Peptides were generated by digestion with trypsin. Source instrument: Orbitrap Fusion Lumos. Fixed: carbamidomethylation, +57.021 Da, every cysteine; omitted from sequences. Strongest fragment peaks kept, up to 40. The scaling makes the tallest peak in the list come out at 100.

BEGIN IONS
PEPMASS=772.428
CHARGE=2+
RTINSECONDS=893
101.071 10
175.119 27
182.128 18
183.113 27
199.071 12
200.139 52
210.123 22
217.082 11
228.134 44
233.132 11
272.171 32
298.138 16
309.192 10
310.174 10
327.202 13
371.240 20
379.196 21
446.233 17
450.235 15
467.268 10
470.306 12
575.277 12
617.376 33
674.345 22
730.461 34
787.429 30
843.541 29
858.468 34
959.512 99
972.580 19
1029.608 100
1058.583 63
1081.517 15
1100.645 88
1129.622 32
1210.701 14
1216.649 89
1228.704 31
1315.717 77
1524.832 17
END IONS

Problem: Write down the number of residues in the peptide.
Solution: 14 residues.

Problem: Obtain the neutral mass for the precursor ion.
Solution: 1542.841 Da, from (m/z − 1.00728) × 2.

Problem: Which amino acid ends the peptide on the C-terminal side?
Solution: R, that is, arginine.

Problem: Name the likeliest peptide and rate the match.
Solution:
  ESVQAGELLFVVPR, probability 0.99

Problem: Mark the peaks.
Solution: 175.12 y1, 272.17 y2, 371.24 y3, 470.31 y4, 617.38 y5, 730.46 y6, 843.54 y7, 972.58 y8, 1029.61 y9, 1100.65 y10, 1228.70 y11, 217.08 b2, 1210.70 y11-H2O, 199.07 b2-H2O, 298.14 b3-H2O, 101.07 Q immonium

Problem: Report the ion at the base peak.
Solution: It is y9 at m/z 1029.608: the last 9 residues (GELLFVVPR), charge 1+.

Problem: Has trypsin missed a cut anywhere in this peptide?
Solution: The peptide contains none.

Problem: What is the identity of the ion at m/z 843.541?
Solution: The m/z 843.541 peak is y7, meaning the last 7 residues (LLFVVPR), charge 1+.